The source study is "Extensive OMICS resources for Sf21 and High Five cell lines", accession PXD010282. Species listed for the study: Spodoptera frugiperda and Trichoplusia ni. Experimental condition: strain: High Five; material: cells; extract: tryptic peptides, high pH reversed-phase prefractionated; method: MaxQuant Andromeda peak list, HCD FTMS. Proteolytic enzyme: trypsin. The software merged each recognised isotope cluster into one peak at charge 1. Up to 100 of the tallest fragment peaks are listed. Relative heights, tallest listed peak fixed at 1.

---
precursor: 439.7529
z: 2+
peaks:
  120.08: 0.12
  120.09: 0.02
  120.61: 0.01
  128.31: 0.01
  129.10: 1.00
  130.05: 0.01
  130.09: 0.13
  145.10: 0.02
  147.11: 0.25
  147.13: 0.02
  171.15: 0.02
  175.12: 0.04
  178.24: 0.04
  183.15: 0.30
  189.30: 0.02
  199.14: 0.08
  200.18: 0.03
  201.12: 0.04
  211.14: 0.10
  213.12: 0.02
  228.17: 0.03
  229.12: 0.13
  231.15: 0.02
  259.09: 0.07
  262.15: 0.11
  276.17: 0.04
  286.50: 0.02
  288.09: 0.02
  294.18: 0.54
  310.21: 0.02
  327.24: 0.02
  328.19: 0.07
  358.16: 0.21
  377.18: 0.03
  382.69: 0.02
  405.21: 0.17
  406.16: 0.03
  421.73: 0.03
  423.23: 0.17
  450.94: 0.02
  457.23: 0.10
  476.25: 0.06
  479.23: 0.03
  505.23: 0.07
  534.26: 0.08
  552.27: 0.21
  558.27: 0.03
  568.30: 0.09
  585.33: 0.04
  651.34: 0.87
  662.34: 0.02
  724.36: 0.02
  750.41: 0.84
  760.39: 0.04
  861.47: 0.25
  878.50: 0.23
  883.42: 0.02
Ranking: {"KVVEEFK": 0.99}
Molecular formula: C41H67N9O12; Precursor error: +0.4 ppm; Bond coverage: 6 of 6; Precursor neutral mass: 877.491 Da; Residues whose order the peaks leave open: none
Peaks accounted for: 120.08 immonium F, 129.10 y1-H2O, 130.09 y1-NH3, 147.11 y1, 171.15 internal-VV-CO, 199.14 internal-VV, 200.18 a2, 201.12 internal-VE-CO, 211.14 b2-NH3, 228.17 b2, 229.12 internal-VE, 259.09 internal-EE, 276.17 y2-H2O, 294.18 y2, 310.21 b3-NH3, 327.24 b3, 328.19 internal-VVE, 358.16 internal-VEE, 405.21 y3-H2O, 406.16 internal-EEF, 423.23 y3, 457.23 internal-VVEE, 505.23 internal-VEEF, 534.26 y4-H2O, 552.27 y4, 568.30 b5-NH3, 585.33 b5, 651.34 y5, 750.41 y6, 878.50 p